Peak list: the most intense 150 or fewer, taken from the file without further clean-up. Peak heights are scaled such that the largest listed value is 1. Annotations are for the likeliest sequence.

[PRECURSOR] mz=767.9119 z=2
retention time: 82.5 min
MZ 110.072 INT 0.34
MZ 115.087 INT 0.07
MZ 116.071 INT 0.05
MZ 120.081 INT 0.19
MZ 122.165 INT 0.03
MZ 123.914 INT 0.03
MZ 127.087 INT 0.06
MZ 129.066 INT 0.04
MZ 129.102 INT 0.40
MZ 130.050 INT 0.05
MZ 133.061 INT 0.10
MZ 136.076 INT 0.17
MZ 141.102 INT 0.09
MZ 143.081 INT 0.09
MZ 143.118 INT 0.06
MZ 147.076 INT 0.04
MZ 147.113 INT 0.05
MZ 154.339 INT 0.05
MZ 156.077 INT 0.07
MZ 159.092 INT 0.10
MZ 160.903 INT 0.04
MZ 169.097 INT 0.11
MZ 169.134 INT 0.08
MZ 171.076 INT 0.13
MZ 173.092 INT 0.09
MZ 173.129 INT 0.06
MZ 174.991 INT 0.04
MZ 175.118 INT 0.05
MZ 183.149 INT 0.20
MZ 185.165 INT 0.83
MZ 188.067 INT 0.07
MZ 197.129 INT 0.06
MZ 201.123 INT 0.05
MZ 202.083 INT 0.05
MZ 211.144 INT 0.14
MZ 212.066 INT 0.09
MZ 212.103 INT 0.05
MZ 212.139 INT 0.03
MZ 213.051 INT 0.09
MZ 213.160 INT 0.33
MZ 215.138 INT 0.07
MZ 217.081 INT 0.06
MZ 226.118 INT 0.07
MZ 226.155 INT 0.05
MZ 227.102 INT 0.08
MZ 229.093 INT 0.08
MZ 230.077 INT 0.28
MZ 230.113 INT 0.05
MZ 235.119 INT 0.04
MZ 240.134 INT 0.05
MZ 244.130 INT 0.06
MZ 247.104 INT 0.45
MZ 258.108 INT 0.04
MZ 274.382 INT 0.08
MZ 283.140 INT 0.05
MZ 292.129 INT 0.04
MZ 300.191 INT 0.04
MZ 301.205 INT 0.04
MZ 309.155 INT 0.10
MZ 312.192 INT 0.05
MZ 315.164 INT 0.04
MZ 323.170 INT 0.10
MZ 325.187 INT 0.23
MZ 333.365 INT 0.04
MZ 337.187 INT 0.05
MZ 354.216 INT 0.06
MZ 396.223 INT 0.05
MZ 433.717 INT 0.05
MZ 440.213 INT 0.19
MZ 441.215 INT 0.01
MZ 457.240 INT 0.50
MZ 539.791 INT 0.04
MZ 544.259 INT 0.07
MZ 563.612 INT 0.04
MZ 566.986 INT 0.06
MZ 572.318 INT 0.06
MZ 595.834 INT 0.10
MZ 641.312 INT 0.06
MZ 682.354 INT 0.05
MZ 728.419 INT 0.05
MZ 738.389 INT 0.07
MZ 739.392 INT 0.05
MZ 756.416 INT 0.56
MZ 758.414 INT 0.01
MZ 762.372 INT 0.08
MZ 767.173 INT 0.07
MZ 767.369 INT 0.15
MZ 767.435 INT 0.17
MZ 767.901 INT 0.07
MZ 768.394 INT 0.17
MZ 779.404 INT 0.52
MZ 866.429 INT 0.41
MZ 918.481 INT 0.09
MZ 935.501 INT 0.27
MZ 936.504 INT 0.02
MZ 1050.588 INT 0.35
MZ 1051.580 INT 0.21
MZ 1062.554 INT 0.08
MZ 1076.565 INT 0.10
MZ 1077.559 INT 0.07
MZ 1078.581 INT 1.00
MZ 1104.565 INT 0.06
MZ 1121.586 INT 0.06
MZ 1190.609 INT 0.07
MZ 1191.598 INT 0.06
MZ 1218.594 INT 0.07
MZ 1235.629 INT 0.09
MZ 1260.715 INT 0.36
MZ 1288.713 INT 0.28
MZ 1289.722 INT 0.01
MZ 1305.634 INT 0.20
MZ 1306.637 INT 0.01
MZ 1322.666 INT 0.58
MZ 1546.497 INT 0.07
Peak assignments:
  133.061 y1 +N
  247.104 y2 +N
  457.240 y4 +PI
  682.354 y6 +PQ
  779.404 y7 +P
  935.501 y8 +R
  1121.586 y9 +W
  1235.629 y10 +N
  1322.666 y11 +S
  213.160 b2 +LV
  300.191 b3 +S
  756.416 b6 +NWR
  1078.581 b9 +PPQ
  539.791 b9^2
  1288.713 b11 +PI
  229.093 y2-18
  230.077 y2-17
  440.213 y4-17
  762.372 y7-17
  918.481 y8-17
  1104.565 y9-17
  1218.594 y10-17
  1305.634 y11-17
  396.223 b4-18
  185.165 a2
  728.419 a6
  1050.588 a9
  1260.715 a11
  183.149 int(PI-28)
  202.083 int(SN)
  211.144 int(PI)
  226.118 int(PQ)
  323.170 int(PPQ)
  325.187 int(PIN)
  544.259 int(SNWR)
  159.092 imm. W
  441.215 y4-17 13C
  936.504 y8 13C
  1289.722 b11 13C
  1306.637 y11-17 13C
Candidate peptides:
1) LVSNWRPPQPINN: almost certain
Modified residues: none | Chemical formula: C69H107N21O19 | Calculated monoisotopic mass: 1533.8052 Da | Mass error: +2.6 ppm | Backbone bonds with an ion: 9 of 12 | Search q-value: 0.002 | From protein: Carbonic anhydrase 3 (CA3, P07451) | Protein's organism: Homo sapiens | Precursor neutral mass: 1533.809 Da

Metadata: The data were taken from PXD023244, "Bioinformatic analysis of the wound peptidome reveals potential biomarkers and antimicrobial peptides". Sample organism: Homo sapiens. The study characterizes the low molecular weight peptidome of human wound fluids (sterile acute drainage fluid after mastectomy, and dressing fluid from non-infected and infected facial skin graft wounds) to find biomarkers and antimicrobial peptides. Conditions of this sample: material: wound fluid; method: Q Exactive HF-X, label free, data-dependent acquisition. Digestion protocol: none (no protease).